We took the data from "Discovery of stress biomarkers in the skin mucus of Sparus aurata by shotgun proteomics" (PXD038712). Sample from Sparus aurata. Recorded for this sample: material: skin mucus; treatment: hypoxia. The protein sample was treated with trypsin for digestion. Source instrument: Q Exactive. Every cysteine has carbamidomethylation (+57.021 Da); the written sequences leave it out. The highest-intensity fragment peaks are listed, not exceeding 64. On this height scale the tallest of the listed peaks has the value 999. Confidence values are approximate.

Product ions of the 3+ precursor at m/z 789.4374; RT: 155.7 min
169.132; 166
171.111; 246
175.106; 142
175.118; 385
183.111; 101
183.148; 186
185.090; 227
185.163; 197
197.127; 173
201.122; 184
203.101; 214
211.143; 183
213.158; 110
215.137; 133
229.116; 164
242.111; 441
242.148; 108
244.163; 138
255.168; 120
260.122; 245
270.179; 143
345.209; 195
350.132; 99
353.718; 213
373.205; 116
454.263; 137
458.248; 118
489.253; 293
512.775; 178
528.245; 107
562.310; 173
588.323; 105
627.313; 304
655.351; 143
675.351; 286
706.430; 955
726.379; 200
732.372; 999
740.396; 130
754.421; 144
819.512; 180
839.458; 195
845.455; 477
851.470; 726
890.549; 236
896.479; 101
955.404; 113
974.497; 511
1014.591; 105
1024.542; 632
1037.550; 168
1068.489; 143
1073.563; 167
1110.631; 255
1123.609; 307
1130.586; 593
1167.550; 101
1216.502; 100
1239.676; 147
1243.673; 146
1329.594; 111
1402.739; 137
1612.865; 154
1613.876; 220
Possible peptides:
1. VPGEMIVIGAGVIGVELGSVWQR, probability 0.99
Mods: none
Chemical formula: C107H176N28O30S
Calculated mass: 2365.2828 Da
Precursor mass error: +3.2 ppm
Bond coverage: 16 of 22
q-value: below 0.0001
Neutral mass: 2365.290 Da
Order taken from the database: V1-P2, G3-I6, A10-G11, W21-Q22
Peak assignments: a2 (169.132), internal IG (171.111), y1 (175.118), internal IV-CO (185.163), b2 (197.127), internal VE-CO (201.122), internal IV (213.158), internal VE (229.116), internal IGA (242.148), internal VIG (270.179), y3 (489.253), internal PGEMI (528.245), y4 (588.323), b6 (627.313), y5 (675.351), b7 (726.379), y6 (732.372), b8 (839.458), y7 (845.455), b9 (896.479), y8 (974.497), b11 (1024.542), y9 (1073.563), b12 (1123.609), y10 (1130.586), y11 (1243.673)
Apparently also in the isolation window: TTGIVLDSGDGVSHTVPIYEGYALPHAILR [z=4] - b2 (203.101), b3 (260.122), b4 (373.205), y6 (706.430), y7 (819.512), y8 (890.549), y10 (1110.631), y11 (1239.676), y12 (1402.739), y14 (1612.865)